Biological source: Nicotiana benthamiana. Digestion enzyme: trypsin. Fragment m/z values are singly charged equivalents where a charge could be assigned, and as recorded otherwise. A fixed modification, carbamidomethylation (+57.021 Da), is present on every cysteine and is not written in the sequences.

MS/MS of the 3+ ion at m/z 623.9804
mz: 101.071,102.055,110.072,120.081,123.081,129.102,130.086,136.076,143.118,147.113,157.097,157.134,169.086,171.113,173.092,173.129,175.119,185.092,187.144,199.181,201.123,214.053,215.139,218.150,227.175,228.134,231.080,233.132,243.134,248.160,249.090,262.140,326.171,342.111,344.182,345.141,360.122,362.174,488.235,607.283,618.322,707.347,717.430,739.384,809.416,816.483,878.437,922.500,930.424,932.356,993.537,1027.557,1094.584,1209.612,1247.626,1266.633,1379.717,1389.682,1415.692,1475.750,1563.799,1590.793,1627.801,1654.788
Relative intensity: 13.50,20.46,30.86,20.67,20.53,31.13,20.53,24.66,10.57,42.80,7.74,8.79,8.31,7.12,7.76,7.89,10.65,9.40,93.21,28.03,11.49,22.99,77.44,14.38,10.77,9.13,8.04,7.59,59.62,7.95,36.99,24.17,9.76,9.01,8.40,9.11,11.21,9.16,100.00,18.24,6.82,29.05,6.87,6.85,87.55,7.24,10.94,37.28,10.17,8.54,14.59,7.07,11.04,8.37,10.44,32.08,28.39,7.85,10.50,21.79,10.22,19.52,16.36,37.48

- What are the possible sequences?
  IETM[+15.9949]LGDTAIAIHPEDK
Assignment confidence: 99%
Alternative assignments: -

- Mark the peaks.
  102.055 is immonium E, 110.072 is immonium H, 129.102 is y1-H2O+, 130.086 is y1-NH3+, 143.118 is internal LG-CO, 147.113 is y1+, 171.113 is internal LG, 173.092 is internal TA, 215.139 is a2+, 231.080 is internal TM[+15.9949]-H2O, 243.134 is b2+, 249.090 is internal TM[+15.9949], 262.140 is y2+, 326.171 is b3-H2O+, 344.182 is b3+, 345.141 is internal GDTA, 362.174 is internal TM[+15.9949]L, 488.235 is y4+, 607.283 is y5-H2O+, 809.416 is y7+, 922.500 is y8+, 930.424 is b9-H2O+, 993.537 is y9+, 1094.584 is y10+, 1209.612 is y11+, 1266.633 is y12+, 1379.717 is y13+, 1563.799 is y15-CH4SO+, 1590.793 is b15-H2O+, 1627.801 is y15+